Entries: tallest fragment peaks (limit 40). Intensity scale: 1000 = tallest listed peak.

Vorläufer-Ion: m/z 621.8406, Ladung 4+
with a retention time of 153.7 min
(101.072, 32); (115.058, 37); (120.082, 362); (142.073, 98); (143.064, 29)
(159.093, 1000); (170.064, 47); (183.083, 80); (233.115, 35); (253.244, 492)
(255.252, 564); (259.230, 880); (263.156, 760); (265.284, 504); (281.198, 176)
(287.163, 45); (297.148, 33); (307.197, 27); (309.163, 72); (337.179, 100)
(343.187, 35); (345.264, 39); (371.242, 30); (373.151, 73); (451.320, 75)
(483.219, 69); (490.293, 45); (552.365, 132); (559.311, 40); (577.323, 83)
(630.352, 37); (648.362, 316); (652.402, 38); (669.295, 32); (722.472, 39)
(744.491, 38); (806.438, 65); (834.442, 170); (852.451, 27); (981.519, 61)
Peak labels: 451.320 y1, 552.365 y2, 722.472 y4, 490.293 b2, 577.323 b3, 648.362 b4, 834.442 b5, 981.519 b6, 559.311 b3-H2O, 630.352 b4-H2O, 373.151 internal ADW, 483.219 internal PAQAD, 669.295 internal PAQADW, 101.072 immonium Q, 120.082 immonium F, 159.093 immonium W
Match: [+304.2071]-GQSAWFLPAQADWVATK[+304.2071]
Estimated confidence: very high, 99%
Modifications: a TMTpro tag on the N-terminus and a TMTpro tag on K17 | Calculated monoisotopic mass: 2483.3458 Da | Bond coverage: 8 of 16 | Neutral mass: 2483.333 Da

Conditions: The sample analysed here came from Cricetulus griseus. Sample details: run type: fraction series; strain: CHO-K1 GS; material: cells; extract: tryptic peptides, high pH reversed-phase fraction; fraction: fraction 4. Proteolysis: trypsin. Data acquired on timsTOF Pro.